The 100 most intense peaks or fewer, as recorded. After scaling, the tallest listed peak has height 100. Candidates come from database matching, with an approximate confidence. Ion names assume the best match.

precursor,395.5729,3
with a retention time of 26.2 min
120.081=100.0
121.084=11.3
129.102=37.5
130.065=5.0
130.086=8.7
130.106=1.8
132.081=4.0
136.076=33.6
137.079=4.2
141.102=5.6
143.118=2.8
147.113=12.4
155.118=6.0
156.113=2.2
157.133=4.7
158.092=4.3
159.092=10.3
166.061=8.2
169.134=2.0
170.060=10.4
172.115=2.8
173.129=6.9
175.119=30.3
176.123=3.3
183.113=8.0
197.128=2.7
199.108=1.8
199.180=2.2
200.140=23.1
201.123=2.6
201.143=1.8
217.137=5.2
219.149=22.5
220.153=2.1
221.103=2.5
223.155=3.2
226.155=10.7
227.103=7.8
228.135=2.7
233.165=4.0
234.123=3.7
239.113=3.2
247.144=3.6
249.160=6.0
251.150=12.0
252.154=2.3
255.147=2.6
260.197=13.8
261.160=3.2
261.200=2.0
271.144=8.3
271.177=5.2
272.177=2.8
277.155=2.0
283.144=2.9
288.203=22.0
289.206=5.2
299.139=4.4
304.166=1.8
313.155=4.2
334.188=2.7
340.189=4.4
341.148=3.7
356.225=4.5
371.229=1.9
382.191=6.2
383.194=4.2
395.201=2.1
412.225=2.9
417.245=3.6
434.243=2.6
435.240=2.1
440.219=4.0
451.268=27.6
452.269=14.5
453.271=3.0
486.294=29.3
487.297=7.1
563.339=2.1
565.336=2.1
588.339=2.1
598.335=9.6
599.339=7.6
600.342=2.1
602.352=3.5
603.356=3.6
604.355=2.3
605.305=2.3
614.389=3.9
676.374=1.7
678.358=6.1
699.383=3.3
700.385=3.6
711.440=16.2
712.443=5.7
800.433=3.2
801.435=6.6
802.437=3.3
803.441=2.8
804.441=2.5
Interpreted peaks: y1 +K (147.113), y2 +I (260.197), y4 +PE (486.294), y5 +K (614.389), y6 +P (711.440), y6^2+ (356.225), b2 +NL (228.135), y1-18 (129.102), y1-17 (130.086), y3-18 (371.229), a2 (200.140), int. PEI (340.189), int. PKPEI (565.336), imm. F (120.081), imm. F M+1 (121.084), y1-18 M+1 (130.106), a2 M+1 (201.143), y2 M+1 (261.200), y4 M+1 (487.297), y6 M+1 (712.443)
Proposed sequence: NLFVPKPEIK
Estimated confidence: firm
Modifications: none
Formula: C57H93N13O14
Precursor mass error: +0.3 ppm
Intensity explained: 38%
Backbone bonds with an ion: 6 of 9
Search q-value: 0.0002
Observed mass: 1183.697 Da
Order not fixed by the main ion series: N1-L2, F3-V4, P7-E8

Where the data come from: The analysed material came from Gallus gallus. Sample details: material: enrichment culture cell pellet from caecal digesta; treatment: 13C-labelled myo-inositol, 1 mM; dose: 1 mM; time: 8 hour incubation; medium: anaerobic minimal medium, 39 °C. Digest: trypsin. Instrument and fragmentation method: Q Exactive HF, HCD.